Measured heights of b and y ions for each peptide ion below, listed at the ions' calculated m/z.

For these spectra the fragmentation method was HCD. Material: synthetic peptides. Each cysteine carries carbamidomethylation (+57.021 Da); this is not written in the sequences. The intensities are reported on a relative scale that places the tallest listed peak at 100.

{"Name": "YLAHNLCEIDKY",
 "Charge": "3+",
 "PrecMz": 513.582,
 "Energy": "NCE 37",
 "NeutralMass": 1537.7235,
 "mass": [182.081, 243.129, 269.647, 277.155, 300.150, 310.176, 356.692, 425.203, 485.251, 538.287, 596.277, 599.294, 631.795, 667.330, 688.337, 712.378, 827.360, 872.408, 940.444, 1001.451, 1054.487, 1191.546],
 "rel_int": [36, 6, 1, 28, 17, 100, 6, 69, 22, 29, 32, 45, 8, 21, 3, 25, 20, 5, 9, 7, 20, 2],
 "ann": ["y1", "b4 2+", "y4 2+", "b2", "b5 2+", "y2", "b6 2+", "y3", "b4", "y4", "y9 2+", "b5", "y10 2+", "y5", "y11 2+", "b6", "y6", "b7", "y7", "b8", "y8", "y9"]}

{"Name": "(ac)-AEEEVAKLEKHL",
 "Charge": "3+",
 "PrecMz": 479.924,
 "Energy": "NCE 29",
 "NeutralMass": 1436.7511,
 "mass": [132.102, 243.098, 269.161, 320.195, 372.140, 384.242, 397.256, 419.761, 469.295, 501.183, 526.298, 533.816, 598.338, 600.251, 639.382, 662.859, 767.477, 838.515, 937.583],
 "rel_int": [2, 8, 24, 1, 2, 6, 5, 16, 16, 2, 6, 32, 56, 1, 10, 100, 4, 8, 2],
 "ann": ["y1", "b2", "y2", "y5 2+", "b3", "y6 2+", "y3", "y7 2+", "y8 2+", "b4", "y4", "y9 2+", "y10 2+", "b5", "y5", "y11 2+", "y6", "y7", "y8"]}

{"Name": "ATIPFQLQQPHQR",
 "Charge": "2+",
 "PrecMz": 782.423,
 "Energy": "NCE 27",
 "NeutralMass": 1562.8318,
 "mass": [173.092, 175.119, 303.178, 517.778, 537.289, 591.312, 631.338, 639.839, 665.348, 696.381, 793.406, 906.490, 1034.549, 1181.617, 1261.669, 1278.670],
 "rel_int": [2, 2, 3, 2, 20, 3, 9, 100, 8, 12, 9, 9, 7, 3, 2, 23],
 "ann": ["b2", "y1", "y2", "y8 2+", "y4", "y9 2+", "b11 2+", "y10 2+", "y5", "y11 2+", "y6", "y7", "y8", "y9", "b11", "y10"]}

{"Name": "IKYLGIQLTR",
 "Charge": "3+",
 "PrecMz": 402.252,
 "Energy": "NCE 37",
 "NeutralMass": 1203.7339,
 "mass": [175.119, 242.186, 276.167, 389.251, 405.250, 517.309, 575.355, 630.393, 687.415, 800.499, 963.562],
 "rel_int": [95, 11, 67, 100, 15, 93, 28, 4, 20, 12, 5],
 "ann": ["y1", "b2", "y2", "y3", "b3", "y4", "b5", "y5", "y6", "y7", "y8"]}

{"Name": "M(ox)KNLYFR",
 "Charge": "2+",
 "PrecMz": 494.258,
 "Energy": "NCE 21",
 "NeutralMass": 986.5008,
 "mass": [175.119, 276.138, 322.187, 390.181, 420.740, 485.251, 503.265, 598.335, 666.328, 712.378, 813.396, 840.473],
 "rel_int": [11, 45, 18, 14, 5, 63, 11, 32, 7, 100, 5, 9],
 "ann": ["y1", "b2", "y2", "b3", "y6 2+", "y3", "b4", "y4", "b5", "y5", "b6", "y6"]}

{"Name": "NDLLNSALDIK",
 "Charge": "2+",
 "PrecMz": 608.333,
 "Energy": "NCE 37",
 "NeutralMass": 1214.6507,
 "mass": [147.113, 230.077, 260.197, 343.161, 375.224, 456.245, 488.308, 559.345, 646.377, 760.420, 873.504, 986.588, 1101.615],
 "rel_int": [22, 100, 41, 80, 28, 2, 18, 12, 22, 43, 30, 9, 1],
 "ann": ["y1", "b2", "y2", "b3", "y3", "b4", "y4", "y5", "y6", "y7", "y8", "y9", "y10"]}

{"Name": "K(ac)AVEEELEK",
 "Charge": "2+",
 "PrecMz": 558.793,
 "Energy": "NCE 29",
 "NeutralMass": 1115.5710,
 "mass": [147.113, 242.150, 276.155, 300.155, 341.218, 389.239, 470.261, 518.282, 599.304, 647.325, 728.346, 776.367, 841.430, 875.436, 946.473, 970.473],
 "rel_int": [10, 49, 9, 3, 24, 8, 4, 7, 3, 15, 4, 43, 3, 100, 43, 3],
 "ann": ["y1", "b2", "y2", "b5 2+", "b3", "y3", "b4", "y4", "b5", "y5", "b6", "y6", "b7", "y7", "y8", "b8"]}

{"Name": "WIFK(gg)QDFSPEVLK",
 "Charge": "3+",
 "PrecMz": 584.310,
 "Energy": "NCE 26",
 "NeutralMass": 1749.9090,
 "mass": [147.113, 260.197, 293.184, 300.171, 336.700, 345.192, 359.265, 409.221, 447.239, 466.735, 540.269, 585.361, 652.846, 672.393, 689.377, 726.380, 782.922, 819.461, 932.462, 934.488, 1062.547],
 "rel_int": [6, 4, 14, 27, 5, 5, 6, 3, 4, 5, 3, 72, 18, 53, 5, 100, 19, 28, 4, 22, 12],
 "ann": ["y1", "y2", "y5 2+", "b2", "y6 2+", "b4 2+", "y3", "b5 2+", "b3", "b6 2+", "b7 2+", "y5", "y10 2+", "y6", "b4", "y11 2+", "y12 2+", "y7", "b6", "y8", "y9"]}

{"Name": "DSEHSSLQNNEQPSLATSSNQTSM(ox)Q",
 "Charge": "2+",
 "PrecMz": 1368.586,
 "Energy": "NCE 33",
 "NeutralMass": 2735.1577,
 "mass": [147.076, 294.112, 381.144, 469.168, 482.192, 556.200, 610.250, 643.232, 724.293, 756.316, 777.327, 811.325, 869.387, 884.374, 898.357, 998.417, 999.405, 1070.442, 1112.460, 1183.526, 1241.503, 1367.611, 1369.562],
 "rel_int": [15, 100, 66, 29, 57, 28, 23, 25, 19, 32, 3, 13, 7, 48, 17, 28, 28, 15, 21, 4, 36, 32, 64],
 "ann": ["y1", "y2", "y3", "b4", "y4", "b5", "y5", "b6", "y6", "b7", "b14 2+", "y7", "b16 2+", "b8", "y8", "b9", "y9", "y10", "b10", "y11", "b11", "y13", "b12"]}